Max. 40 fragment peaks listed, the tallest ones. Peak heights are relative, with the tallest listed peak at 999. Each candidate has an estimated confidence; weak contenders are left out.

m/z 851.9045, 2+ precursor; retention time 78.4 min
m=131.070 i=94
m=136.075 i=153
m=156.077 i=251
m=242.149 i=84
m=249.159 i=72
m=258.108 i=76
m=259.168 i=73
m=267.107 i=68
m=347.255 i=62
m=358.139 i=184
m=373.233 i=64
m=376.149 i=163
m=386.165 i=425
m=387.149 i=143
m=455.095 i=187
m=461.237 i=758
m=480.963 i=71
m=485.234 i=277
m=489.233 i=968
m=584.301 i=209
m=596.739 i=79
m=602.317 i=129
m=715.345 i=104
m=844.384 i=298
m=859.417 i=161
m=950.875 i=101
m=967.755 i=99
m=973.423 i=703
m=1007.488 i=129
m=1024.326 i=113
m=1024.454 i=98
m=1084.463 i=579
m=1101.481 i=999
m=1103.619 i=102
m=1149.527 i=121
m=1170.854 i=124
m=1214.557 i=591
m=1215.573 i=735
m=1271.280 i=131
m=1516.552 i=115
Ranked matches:
1. (-17.03)-QTYIIQEEMVVTEH: 0.99
Elemental formula: C75H115N17O26S | Bonds covered: 10 of 13 | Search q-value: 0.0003 | Protein: Integral membrane protein 2C (ITM2C, A2VDN0) | Organism: Bos taurus | Residues whose order the peaks leave open: Q1-Y3, T12-E13
Peak annotations: 1101.481 = y9; 489.233 = b4; 461.237 = a4; 973.423 = y8; 1214.557 = y10; 1084.463 = y9-17; 386.165 = y3; 844.384 = y7; 485.234 = y4; 156.077 = y1; 584.301 = y5; 358.139 = b3-18; 376.149 = b3; 859.417 = b7; 136.075 = imm(Y); 387.149 = int(QEE); 602.317 = b5; 715.345 = y6; 242.149 = int(IQ); 258.108 = int(QE); 267.107 = y2-18

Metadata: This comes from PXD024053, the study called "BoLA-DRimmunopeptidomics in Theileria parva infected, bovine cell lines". Species: Bos taurus. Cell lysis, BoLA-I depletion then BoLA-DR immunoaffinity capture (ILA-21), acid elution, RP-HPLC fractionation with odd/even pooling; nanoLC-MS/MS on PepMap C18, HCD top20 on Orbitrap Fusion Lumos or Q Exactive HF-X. Protease digestion: not performed.